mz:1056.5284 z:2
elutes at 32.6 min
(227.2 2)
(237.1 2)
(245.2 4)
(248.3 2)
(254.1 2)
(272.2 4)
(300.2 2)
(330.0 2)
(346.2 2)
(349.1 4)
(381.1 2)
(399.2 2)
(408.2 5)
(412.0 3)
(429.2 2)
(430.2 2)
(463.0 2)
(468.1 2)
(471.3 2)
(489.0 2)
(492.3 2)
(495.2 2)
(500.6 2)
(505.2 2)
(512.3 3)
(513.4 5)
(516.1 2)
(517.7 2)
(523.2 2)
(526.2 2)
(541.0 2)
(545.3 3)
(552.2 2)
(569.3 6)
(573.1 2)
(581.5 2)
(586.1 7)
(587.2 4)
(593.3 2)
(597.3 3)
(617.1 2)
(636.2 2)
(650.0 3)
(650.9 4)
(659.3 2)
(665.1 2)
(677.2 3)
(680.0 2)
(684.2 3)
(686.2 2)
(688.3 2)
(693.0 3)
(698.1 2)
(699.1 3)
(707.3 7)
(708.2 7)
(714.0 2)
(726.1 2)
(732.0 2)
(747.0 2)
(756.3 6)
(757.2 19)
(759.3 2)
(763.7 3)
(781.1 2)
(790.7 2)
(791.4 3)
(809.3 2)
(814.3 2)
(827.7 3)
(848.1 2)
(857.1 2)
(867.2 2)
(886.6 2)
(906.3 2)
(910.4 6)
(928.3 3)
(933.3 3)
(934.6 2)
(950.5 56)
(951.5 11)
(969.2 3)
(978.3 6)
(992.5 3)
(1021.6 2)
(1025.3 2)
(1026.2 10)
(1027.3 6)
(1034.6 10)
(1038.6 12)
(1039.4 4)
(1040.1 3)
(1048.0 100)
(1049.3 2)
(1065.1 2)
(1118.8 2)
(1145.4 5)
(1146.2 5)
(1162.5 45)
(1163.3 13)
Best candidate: RPQNTFATMDHNIPTVNR (0.95)
PTMs: none
Calculated mass: 2111.0331 Da
Intensity explained: 26%
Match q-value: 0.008
Taxon: Bacillus subtilis
Residues whose order the peaks leave open: R1-T5, F6-D10, H11-R18
Peaks accounted for:
* 950.5 = y8
* 1162.5 = b10
* 1163.3 = b10 isotope
* 951.5 = y8 isotope
* 1145.4 = b10-NH3
* 272.2 = y2-NH3
* 597.3 = b5
* 237.1 = b2-NH3

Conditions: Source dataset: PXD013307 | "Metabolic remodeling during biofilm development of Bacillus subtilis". The sample was taken from Bacillus subtilis subsp. subtilis NCIB 3610 = ATCC 6051 = DSM 10. Digestion was done with trypsin. Fragmented by HCD. Low-resolution MS/MS; allow 0.5 m/z on fragment masses.